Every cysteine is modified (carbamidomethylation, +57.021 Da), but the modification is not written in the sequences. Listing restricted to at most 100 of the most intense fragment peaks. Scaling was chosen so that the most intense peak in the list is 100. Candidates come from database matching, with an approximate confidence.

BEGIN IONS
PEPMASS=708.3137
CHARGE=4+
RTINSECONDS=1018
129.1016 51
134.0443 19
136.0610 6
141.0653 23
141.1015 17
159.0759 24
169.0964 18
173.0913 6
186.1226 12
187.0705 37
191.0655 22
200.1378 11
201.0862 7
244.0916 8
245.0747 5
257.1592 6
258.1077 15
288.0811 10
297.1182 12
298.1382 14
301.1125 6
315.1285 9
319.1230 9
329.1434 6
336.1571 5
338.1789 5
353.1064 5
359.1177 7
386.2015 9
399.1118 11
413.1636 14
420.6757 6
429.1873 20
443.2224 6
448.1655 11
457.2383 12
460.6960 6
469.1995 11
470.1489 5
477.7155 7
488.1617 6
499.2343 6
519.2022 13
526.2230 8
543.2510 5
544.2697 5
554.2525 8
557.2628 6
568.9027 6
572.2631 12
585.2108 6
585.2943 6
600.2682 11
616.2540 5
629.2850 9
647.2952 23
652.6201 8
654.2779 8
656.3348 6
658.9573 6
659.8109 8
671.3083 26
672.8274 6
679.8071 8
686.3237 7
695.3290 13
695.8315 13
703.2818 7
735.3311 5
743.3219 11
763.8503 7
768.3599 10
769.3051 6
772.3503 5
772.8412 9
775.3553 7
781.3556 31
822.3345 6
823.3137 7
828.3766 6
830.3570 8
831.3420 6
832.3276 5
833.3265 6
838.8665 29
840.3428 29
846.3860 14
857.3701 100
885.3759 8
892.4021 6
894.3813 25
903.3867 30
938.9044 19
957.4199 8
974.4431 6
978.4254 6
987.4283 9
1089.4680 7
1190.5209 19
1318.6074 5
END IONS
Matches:
  ADAGKEGNNPAEN(+0.98)GDAKTDQAQKAEGAGD [high]
Mods: deamidation on N13; Chemical formula: C111H176N36O51; Calculated mass: 2829.2285 Da; Matched intensity: 73%; Bond coverage: 25 of 28; Neutral mass: 2829.226 Da; Residues whose order the peaks leave open: A1-D2, G14-D15, G26-A27
Interpreted peaks:
- y1, 134.0443
- y2, 191.0655
- y4, 319.1230
- y5, 448.1655
- y6, 519.2022
- y7, 647.2952
- y8, 775.3553
- y9, 846.3860
- y10, 974.4431
- y11, 1089.4680
- y12, 1190.5209
- y13, 1318.6074
- y13^2+, 659.8109
- y14^2+, 695.3290
- y16^2+, 781.3556
- y17^2+, 838.8665
- y18^2+, 903.3867
- y19^2+, 938.9044
- y20^2+, 987.4283
- b2, 187.0705
- b3, 258.1077
- b4, 315.1285
- b5, 443.2224
- b6, 572.2631
- b7, 629.2850
- b8, 743.3219
- b9, 857.3701
- b9^2+, 429.1873
- b10^2+, 477.7155
- y3-H2O, 244.0916
- y4-H2O, 301.1125
- y9-H2O, 828.3766
- y10-NH3, 957.4199
- y14-H2O^2+, 686.3237
- y16-H2O^2+, 772.3503
- y16-NH3^2+, 772.8412
- y17-NH3^2+, 830.3570
- y18-H2O^2+, 894.3813
- y20-H2O^2+, 978.4254
- b4-H2O, 297.1182
- b6-H2O, 554.2525
- b9-NH3, 840.3428
- b9-NH3^2+, 420.6757
- b10-NH3^2+, 469.1995
- a2, 159.0759
- a6, 544.2697
- int. PA-CO, 141.1015
- int. PA, 169.0964
- int. AE-CO, 173.0913
- int. GK, 186.1226
- int. AK, 200.1378
- int. AE, 201.0862
- int. EN(+0.98), 245.0747
- int. QK, 257.1592
- int. N(+0.98)GD, 288.0811
- int. PAE, 298.1382
- int. AEGA, 329.1434
- int. N(+0.98)GDA, 359.1177
- int. AGKE, 386.2015
- int. PAEN(+0.98), 413.1636
- int. QKAE, 457.2383
- int. PAEN(+0.98)GD, 585.2108
- y14^2+ iso1, 695.8315

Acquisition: The sample originates from Homo sapiens. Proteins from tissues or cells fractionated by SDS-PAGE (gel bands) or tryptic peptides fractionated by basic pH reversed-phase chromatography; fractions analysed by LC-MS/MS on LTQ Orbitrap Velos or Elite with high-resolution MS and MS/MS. The sample: clinical group: histologically normal; time: fetal; material: testis; extract: basic reversed-phase peptide fractionation; method: basic reversed-phase fractionation, LTQ Orbitrap Elite; fraction: 17. Precursors were fragmented using HCD.